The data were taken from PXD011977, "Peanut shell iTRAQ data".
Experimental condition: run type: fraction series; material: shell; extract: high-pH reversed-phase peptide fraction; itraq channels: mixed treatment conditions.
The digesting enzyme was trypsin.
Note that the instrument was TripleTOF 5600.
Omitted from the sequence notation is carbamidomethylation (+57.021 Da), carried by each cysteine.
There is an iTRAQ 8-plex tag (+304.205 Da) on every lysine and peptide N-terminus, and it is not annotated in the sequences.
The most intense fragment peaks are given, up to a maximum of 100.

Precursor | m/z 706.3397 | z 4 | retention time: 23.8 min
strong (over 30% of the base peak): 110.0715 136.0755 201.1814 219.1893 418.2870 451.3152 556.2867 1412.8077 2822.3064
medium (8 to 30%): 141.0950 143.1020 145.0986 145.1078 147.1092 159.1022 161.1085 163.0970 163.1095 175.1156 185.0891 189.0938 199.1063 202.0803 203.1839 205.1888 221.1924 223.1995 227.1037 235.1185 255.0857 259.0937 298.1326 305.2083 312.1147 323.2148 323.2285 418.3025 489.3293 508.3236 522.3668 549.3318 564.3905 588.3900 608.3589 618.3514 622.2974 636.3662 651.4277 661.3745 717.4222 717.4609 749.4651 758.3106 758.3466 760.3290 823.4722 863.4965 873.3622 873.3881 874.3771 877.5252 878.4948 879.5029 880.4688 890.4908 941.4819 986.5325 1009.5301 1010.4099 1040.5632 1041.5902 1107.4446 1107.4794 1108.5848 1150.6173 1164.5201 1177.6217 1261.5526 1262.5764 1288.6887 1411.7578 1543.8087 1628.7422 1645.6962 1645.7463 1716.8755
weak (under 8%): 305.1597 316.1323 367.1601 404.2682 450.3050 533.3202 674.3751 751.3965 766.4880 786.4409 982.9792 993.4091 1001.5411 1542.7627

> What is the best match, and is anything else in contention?
IMSLQYHPEASPGPHDSDYAFR, probability 99%

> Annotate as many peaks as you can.
ion	m/z
y1	175.1156
y4	556.2867
y6	758.3466
y7	873.3622
y9	1107.4794
y10	1164.5201
y11	1261.5526
y15	1645.7463
b1	418.3025
b2	549.3318
b3	636.3662
b4	749.4651
b5	877.5252
b6	1040.5632
b7	1177.6217
y2-NH3	305.1597
y8-NH3	993.4091
b3-H2O	618.3514
b11-H2O	1543.8087
Imm-H	110.0715
Imm-Y	136.0755

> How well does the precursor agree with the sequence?
m/z calculated: 706.3432. Resulting error: -4.9 ppm.

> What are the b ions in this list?
b1, b2, b3, b4, b5, b6 and b7.

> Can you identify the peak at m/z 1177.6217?
m/z 1177.6217 is labelled b7, which refers to the first 7 residues (IMSLQYH), charge 1+.